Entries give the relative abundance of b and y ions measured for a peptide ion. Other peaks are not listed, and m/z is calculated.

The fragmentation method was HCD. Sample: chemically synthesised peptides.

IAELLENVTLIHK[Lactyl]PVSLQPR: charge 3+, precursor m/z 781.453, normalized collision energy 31
175.12	14	y(1)
185.13	97	b(2)
272.17	13	y(2)
314.17	100	b(3)
398.74	2	y(7)(2+)
400.23	7	y(3)
427.26	40	b(4)
498.80	2	y(8)(2+)
513.31	9	y(4)
540.34	5	b(5)
567.32	20	y(9)(2+)
600.35	12	y(5)
623.87	10	y(10)(2+)
669.38	4	b(6)
680.41	15	y(11)(2+)
699.41	4	y(6)
730.93	32	y(12)(2+)
780.47	11	y(13)(2+)
783.42	4	b(7)
796.47	88	y(7)
822.47	1	b(14)(2+)
837.49	30	y(14)(2+)
882.49	2	b(8)
902.01	49	y(15)(2+)
915.52	1	b(16)(2+)
958.55	50	y(16)(2+)
996.58	37	y(8)
1015.09	20	y(17)(2+)
1036.09	1	b(18)(2+)
1079.62	12	y(18)(2+)
1084.62	1	b(19)(2+)
1096.62	1	b(10)
1115.13	19	y(19)(2+)
1133.64	54	y(9)
1246.73	18	y(10)
1359.81	11	y(11)
1460.86	10	y(12)
1546.88	1	b(13)
1559.93	1	y(13)
1673.97	2	y(14)
1743.01	1	b(15)

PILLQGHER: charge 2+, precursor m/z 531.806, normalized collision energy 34
175.12	20	y(1)
211.14	46	b(2)
304.16	3	y(2)
313.65	1	y(5)(2+)
324.23	25	b(3)
370.20	4	y(6)(2+)
426.74	7	y(7)(2+)
437.31	3	b(4)
441.22	4	y(3)
483.28	3	y(8)(2+)
498.24	21	y(4)
565.37	1	b(5)
626.30	36	y(5)
739.38	53	y(6)
759.45	1	b(7)
852.47	100	y(7)
888.49	1	b(8)
965.55	20	y(8)

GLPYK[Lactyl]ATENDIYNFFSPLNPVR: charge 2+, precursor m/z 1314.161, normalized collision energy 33
171.11	3	b(2)
175.12	32	y(1)
268.17	13	b(3)
274.19	2	y(2)
371.24	68	y(3)
431.23	4	b(4)
485.28	25	y(4)
598.37	3	y(5)
631.34	17	b(5)
695.42	100	y(6)
702.38	8	b(6)
782.45	71	y(7)
803.43	2	b(7)
929.52	54	y(8)
932.47	2	b(8)
1046.52	1	b(9)
1076.59	44	y(9)
1161.54	2	b(10)
1190.63	64	y(10)
1353.69	85	y(11)
1466.78	47	y(12)
1581.81	24	y(13)
1695.85	33	y(14)
1824.89	21	y(15)
1925.94	32	y(16)
1996.98	35	y(17)

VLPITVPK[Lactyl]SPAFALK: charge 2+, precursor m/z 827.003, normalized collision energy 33
147.11	8	y(1)
213.16	9	b(2)
260.20	3	y(2)
310.21	8	b(3)
478.30	4	y(4)
515.80	16	y(9)(2+)
646.39	15	y(6)
733.42	15	y(7)
933.54	4	y(8)
1030.59	100	y(9)
1129.66	11	y(10)
1230.71	17	y(11)
1343.79	2	y(12)
1440.85	5	y(13)

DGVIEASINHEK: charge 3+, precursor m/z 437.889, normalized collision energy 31
147.11	15	y(1)
173.06	43	b(2)
207.11	1	y(3)(2+)
264.13	1	y(4)(2+)
272.12	37	b(3)
276.16	12	y(2)
320.67	5	y(5)(2+)
364.19	19	y(6)(2+)
385.21	2	b(4)
399.71	32	y(7)(2+)
413.21	21	y(3)
464.23	21	y(8)(2+)
514.25	2	b(5)
520.77	45	y(9)(2+)
527.26	36	y(4)
570.31	8	y(10)(2+)
598.82	2	y(11)(2+)
640.34	14	y(5)
672.32	1	b(7)
727.37	51	y(6)
798.41	100	y(7)
927.45	45	y(8)
1040.54	1	y(9)